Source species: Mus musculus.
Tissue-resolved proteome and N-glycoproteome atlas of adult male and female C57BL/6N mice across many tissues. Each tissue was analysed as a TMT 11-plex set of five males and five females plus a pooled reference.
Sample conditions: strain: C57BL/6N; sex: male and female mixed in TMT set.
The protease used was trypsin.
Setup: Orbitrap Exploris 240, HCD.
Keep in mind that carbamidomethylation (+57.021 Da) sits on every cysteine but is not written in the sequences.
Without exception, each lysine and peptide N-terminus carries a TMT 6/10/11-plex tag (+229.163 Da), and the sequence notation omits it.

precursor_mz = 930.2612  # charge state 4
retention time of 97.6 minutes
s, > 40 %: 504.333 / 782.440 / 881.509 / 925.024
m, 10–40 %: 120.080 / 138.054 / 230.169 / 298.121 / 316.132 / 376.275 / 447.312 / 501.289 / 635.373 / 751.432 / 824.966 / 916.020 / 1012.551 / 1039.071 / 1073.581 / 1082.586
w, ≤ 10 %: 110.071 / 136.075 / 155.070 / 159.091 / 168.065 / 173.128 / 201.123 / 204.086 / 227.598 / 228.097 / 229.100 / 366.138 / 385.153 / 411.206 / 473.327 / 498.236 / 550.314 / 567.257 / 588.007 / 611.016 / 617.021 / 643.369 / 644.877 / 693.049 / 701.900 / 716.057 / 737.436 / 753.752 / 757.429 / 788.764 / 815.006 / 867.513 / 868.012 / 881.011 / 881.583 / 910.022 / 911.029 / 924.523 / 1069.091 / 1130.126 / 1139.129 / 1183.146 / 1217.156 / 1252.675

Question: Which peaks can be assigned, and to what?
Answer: 120.08 (immonium F), 173.13 (internal LS-CO), 201.12 (internal LS), 229.10 (internal PM), 230.17 (whole tag), 298.12 (internal SPM-H2O), 316.13 (internal SPM), 376.28 (y1), 447.31 (y2), 504.33 (y3), 635.37 (y4), 644.88 (b8²⁺), 701.90 (b9²⁺), 751.43 (b10²⁺), 757.43 (b5), 782.44 (y5), 824.97 (b11²⁺), 881.51 (y6), 916.02 (b13-H2O²⁺), 925.02 (b13²⁺), 1012.55 (y7), 1039.07 (b15²⁺), 1073.58 (b16-H2O²⁺), 1082.59 (b16²⁺), 1130.13 (b17-H2O²⁺), 1139.13 (b17²⁺), 1217.16 (b19-H2O²⁺), 1252.68 (b20-H2O²⁺)

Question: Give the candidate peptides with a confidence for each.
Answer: ILGEDSSKNVFLSPMSISSALAMVFMGAK
Est. probability: 99%
Runners-up: none close

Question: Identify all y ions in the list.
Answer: y1, y2, y3, y4, y5, y6 and y7.

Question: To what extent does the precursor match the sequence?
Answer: m/z (calc) = 930.2614; error = -0.2 ppm.

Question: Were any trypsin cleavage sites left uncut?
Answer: Missed sites: 1, after K8.